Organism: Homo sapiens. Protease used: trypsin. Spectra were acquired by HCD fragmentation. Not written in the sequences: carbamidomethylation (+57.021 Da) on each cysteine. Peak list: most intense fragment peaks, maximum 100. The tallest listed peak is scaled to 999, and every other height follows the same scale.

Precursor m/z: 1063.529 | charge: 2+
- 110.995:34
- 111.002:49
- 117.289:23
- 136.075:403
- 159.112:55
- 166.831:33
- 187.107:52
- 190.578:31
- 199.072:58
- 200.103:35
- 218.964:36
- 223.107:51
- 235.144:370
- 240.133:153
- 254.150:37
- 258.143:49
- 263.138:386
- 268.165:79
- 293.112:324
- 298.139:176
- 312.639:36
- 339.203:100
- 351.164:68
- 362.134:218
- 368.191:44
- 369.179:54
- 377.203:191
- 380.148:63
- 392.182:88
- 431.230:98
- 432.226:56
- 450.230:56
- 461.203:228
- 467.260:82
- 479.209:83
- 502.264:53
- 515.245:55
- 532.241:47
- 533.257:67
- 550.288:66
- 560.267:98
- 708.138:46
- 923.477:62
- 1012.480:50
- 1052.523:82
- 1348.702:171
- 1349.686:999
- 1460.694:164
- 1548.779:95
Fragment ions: {"377.203": "y3", "923.477": "y9", "1052.523": "y10", "1349.686": "y13", "1548.779": "y15", "263.138": "b2", "392.182": "b3", "479.209": "b4", "258.143": "y2-18", "1460.694": "y14-17", "461.203": "b4-18", "560.267": "b5-18", "235.144": "a2", "159.112": "int(SV-28)", "187.107": "int(SV)", "200.103": "int(AQ)", "293.112": "int(YE)", "362.134": "int(YES-18)", "380.148": "int(YES)", "136.075": "immonium Y"}
Top hit: VYESVAQPSIQ(deam)ASSTTVTEK
Confidence in the match: fairly confident, 90%
Could also be: nothing close
Chemical formula: C91H148N22O36
Organism: Homo sapiens
Measured neutral mass: 2125.043 Da